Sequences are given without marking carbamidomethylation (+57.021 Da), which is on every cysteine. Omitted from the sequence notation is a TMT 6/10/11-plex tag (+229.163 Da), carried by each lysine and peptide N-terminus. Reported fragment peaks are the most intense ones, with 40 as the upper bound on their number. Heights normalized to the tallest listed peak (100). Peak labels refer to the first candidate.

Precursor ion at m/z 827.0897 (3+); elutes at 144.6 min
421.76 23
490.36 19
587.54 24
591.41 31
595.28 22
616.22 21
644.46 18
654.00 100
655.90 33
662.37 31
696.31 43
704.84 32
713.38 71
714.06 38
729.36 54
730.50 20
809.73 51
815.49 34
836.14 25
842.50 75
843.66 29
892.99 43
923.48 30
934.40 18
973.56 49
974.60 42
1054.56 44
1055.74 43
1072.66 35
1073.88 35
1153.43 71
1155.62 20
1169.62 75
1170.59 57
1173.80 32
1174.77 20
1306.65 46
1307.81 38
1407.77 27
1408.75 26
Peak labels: 595.28 (y(5)), 696.31 (y(6) +T), 809.73 (y(7) +L), 923.48 (y(8) +N), 1054.56 (y(9) +M), 1169.62 (y(10) +D), 1306.65 (y(11) +H), 654.00 (y(11)^2), 1407.77 (y(12) +T), 729.36 (b(5)), 842.50 (b(6) +L), 421.76 (b(6)^2), 973.56 (b(7) +M), 1072.66 (b(8) +V), 1173.80 (b(9) +T), 587.54 (b(9)^2), 713.38 (b(11)^2 +HD), 836.14 (b(13)^2 +MN), 1153.43 (b(19)^2), 490.36 (y(4)-H2O), 1155.62 (b(9)-H2O), 616.22 (b(4) or y(16)-H2O^3), 655.90 (b(10)^2 or y(17)^3), 934.40 (b(15)-H2O^2 or b(15)-NH3^2), 730.50 (b(5) M+1), 843.66 (b(6) M+1), 1170.59 (y(10) M+1), 1174.77 (b(9) M+1), 1307.81 (y(11) M+1), 1408.75 (y(12) M+1)
ID: DGITLLMVTHDMNLTSFADR
Posterior probability: 99%
Calculated monoisotopic mass: 2478.2450 Da
Precursor mass error: +0.9 ppm
Backbone bonds with an ion: 12 of 19
Species: Paratrimastix pyriformis

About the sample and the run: Species of origin: Paratrimastix pyriformis. Peptides were produced with trypsin as the protease. Note that the data were acquired on Orbitrap Fusion with CID fragmentation. MS2 resolution: low (0.5 m/z tolerance).